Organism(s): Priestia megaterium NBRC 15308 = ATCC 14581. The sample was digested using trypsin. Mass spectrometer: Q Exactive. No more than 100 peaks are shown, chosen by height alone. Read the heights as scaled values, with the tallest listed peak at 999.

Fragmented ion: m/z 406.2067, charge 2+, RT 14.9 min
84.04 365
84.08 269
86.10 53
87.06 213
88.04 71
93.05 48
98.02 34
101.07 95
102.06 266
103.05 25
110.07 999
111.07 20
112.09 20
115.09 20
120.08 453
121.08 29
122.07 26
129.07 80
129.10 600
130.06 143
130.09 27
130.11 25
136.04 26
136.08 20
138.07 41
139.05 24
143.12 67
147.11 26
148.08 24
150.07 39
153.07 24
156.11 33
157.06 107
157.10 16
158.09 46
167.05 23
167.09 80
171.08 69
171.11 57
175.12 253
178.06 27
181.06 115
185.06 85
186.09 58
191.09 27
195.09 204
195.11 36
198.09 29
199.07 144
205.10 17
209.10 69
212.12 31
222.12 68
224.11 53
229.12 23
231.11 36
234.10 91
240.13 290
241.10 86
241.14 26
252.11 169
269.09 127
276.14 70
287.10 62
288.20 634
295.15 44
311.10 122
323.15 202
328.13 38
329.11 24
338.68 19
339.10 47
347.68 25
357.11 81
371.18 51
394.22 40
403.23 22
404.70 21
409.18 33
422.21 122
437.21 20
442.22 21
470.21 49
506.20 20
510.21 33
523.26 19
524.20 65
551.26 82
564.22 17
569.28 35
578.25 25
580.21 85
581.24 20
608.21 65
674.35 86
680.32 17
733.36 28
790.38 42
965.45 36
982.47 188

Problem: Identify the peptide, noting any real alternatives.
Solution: HGVDDIR - 0.98

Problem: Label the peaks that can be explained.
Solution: [(110.07, "immonium H"), (288.20, "y2"), (175.12, "y1"), (195.09, "b2"), (674.35, "y6"), (167.09, "a2"), (88.04, "immonium D"), (276.14, "b3-H2O"), (524.20, "b5"), (86.10, "immonium L/I"), (158.09, "y1-NH3"), (409.18, "b4"), (403.23, "y3"), (111.07, "immonium H M+1"), (506.20, "b5-H2O"), (112.09, "immonium R-NH3"), (205.10, "b4++")]

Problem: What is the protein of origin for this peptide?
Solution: Phenylalanine--tRNA ligase alpha subunit (pheS, A0A0B6ANQ7), residues 322 to 328.

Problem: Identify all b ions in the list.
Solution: b2, b4 and b5.

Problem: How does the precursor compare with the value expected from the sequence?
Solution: Calculated m/z: 406.2065; error: +0.5 ppm.